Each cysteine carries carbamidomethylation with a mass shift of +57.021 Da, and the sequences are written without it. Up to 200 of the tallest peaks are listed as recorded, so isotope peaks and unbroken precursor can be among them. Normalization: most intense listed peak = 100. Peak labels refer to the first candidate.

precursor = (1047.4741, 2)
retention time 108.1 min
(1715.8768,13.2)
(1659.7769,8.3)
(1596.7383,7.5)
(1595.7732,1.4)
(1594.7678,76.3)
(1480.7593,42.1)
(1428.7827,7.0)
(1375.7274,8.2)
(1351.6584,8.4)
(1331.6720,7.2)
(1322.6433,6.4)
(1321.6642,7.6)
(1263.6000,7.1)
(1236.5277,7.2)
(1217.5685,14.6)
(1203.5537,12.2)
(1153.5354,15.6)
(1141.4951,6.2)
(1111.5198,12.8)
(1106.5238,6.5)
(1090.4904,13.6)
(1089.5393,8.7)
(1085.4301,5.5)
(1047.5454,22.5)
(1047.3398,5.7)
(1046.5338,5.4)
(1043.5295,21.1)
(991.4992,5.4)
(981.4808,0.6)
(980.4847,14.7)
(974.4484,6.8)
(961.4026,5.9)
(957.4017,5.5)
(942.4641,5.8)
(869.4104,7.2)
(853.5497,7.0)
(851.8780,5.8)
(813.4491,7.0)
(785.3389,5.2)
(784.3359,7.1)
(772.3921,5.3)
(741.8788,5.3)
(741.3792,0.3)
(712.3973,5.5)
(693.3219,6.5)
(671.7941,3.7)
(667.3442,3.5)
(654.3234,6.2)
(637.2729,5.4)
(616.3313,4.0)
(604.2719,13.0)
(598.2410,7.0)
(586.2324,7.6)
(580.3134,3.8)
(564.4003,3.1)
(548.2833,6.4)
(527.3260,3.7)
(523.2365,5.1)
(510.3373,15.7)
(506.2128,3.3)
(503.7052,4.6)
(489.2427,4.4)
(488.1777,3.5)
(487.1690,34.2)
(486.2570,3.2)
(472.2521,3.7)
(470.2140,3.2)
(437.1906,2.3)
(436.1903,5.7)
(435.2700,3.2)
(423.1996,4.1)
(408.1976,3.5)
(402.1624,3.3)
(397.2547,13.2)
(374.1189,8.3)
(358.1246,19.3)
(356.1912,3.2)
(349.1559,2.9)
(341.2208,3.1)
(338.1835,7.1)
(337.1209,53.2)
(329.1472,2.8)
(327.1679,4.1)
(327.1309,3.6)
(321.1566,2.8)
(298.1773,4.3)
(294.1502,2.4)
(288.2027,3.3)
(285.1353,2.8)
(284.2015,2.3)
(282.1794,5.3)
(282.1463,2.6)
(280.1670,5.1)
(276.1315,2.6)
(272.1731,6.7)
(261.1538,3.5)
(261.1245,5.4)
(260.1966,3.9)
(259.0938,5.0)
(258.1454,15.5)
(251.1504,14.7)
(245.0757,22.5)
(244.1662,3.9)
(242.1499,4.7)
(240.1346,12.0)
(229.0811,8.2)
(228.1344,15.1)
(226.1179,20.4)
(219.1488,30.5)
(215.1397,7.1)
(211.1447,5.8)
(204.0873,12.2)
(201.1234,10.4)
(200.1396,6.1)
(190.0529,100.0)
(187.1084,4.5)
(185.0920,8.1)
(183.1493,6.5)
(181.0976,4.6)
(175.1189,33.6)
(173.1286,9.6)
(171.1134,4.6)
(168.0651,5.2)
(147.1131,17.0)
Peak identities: [(147.11, "y1"), (190.05, "b1"), (260.20, "y2"), (337.12, "b2"), (397.25, "y3"), (408.20, "a3"), (436.19, "b3"), (437.19, "b3 13C"), (472.25, "int. FVPQ"), (488.18, "int. PQM(+15.99)D"), (510.34, "y4"), (712.40, "y6"), (813.45, "y7"), (1043.53, "y9"), (1594.77, "y14-CH4SO"), (1595.77, "y14-CH4SO 13C")]
Candidates:
1. (+42.01)-M(+15.99)FVPQM(+15.99)DQTETSDIHLK (near certain)
Modifications: acetylation on the N-terminus, oxidation on M1 and oxidation on M6; Molecular formula: C89H140N22O32S2; Monoisotopic mass: 2092.9445 Da; Precursor mass error: -5.2 ppm; Explained intensity: 28%; Backbone bonds with an ion: 10 of 16; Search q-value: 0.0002; Order not shown by the fragments: P4-Q8, T9-E10, S12-D13

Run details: This one is from Schistosoma mansoni. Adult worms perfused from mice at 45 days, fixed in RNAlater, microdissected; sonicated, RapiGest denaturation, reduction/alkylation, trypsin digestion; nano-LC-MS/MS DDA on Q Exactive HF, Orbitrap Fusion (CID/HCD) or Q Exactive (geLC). Sample details: material: male posterior third (back end); time: adult, 45 days after mouse infection; sex: male. Proteolytic enzyme: trypsin.